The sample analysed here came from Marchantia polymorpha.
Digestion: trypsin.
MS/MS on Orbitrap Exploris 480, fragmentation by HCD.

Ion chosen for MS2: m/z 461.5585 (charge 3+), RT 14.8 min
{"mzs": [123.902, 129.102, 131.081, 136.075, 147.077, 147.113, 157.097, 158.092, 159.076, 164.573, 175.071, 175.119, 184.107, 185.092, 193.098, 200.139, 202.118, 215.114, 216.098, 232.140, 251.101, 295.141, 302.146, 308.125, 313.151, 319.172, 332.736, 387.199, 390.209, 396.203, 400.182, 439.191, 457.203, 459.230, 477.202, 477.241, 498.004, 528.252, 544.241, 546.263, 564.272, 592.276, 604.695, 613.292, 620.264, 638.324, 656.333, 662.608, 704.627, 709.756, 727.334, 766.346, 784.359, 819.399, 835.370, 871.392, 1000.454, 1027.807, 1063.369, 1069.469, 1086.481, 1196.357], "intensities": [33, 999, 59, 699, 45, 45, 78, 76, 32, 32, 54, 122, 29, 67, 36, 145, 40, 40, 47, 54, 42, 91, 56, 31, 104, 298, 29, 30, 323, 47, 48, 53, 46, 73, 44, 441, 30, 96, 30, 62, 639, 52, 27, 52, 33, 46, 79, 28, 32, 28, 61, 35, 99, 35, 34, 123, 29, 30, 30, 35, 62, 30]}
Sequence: AKPSQSGYSSASGR - 98%
PTMs: none
Elemental formula: C56H91N19O22
Calculated monoisotopic mass: 1381.6586 Da
Matched intensity: 70%
Neutral mass: 1381.654 Da
Residues whose order the peaks leave open: A1-K2, S4-Q5
Assigned peaks:
175.12 → y1
232.14 → y2
319.17 → y3
390.21 → y4
477.24 → y5
564.27 → y6
727.33 → y7
784.36 → y8
871.39 → y9
1086.48 → y11
592.28 → y12 2+
200.14 → b2
656.33 → b7
819.40 → b8
158.09 → y1-NH3
215.11 → y2-NH3
302.15 → y3-NH3
459.23 → y5-H2O
546.26 → y6-H2O
766.35 → y8-H2O
638.32 → b7-H2O
131.08 → internal-SA-CO
147.08 → internal-SS-CO
157.10 → internal-PS-CO
159.08 → internal-SA
175.07 → internal-SS
185.09 → internal-PS
216.10 → internal-SQ
251.10 → internal-YS
295.14 → internal-PSQ-H2O
308.13 → internal-SGY
313.15 → internal-PSQ
400.18 → internal-PSQS
457.20 → internal-PSQSG
620.26 → internal-PSQSGY
136.08 → imm(Y)